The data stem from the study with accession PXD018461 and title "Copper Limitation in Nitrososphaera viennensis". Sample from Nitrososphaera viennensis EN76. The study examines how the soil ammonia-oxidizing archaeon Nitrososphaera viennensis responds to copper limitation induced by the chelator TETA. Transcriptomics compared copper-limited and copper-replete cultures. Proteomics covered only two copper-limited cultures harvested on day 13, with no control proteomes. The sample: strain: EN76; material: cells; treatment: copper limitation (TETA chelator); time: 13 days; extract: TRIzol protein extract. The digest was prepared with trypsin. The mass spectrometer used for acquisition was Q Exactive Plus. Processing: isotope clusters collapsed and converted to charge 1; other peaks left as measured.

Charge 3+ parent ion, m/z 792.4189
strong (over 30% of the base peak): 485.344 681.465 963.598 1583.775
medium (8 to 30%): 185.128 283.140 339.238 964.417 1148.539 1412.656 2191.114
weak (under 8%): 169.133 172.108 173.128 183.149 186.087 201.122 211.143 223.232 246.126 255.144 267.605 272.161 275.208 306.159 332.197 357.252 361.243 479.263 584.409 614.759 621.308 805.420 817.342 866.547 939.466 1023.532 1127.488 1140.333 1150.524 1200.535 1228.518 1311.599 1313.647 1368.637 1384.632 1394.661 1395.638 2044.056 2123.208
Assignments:
y2 +KK 275.208
y4 +PL 485.344
y5 +V 584.409
y6 +P 681.465
y8 +GQ 866.547
y9 +P 963.598
y17 2044.056
y18 +F 2191.114
b2 +AI 185.128
b3 +F 332.197
b6 +WMR 805.420
b9 +PMD 1148.539
b10 +Y 1311.599
b11 +T 1412.656
internal PL-CO 183.149
internal GQ 186.087
internal PL 211.143
internal PGQ 283.140
internal PLK 339.238
internal PGQPV 479.263
Putative peptide: AIFWMRPMDYTPGQPVPLKK
Certainty: 99%
Next best: none close
Modifications: none | Formula: C112H171N27O26S2 | Explained intensity: 63% | Cleavages seen: 11 of 19 | Protein: 4Fe-4S ferredoxin iron-sulfur binding domain protein (NVIE_020610, A0A060HLF0) | Residues: 67-86 | Measured neutral mass: 2374.235 Da | Residues whose order the peaks leave open: A1-I2, W4-R6, P7-D9, G13-Q14, P17-L18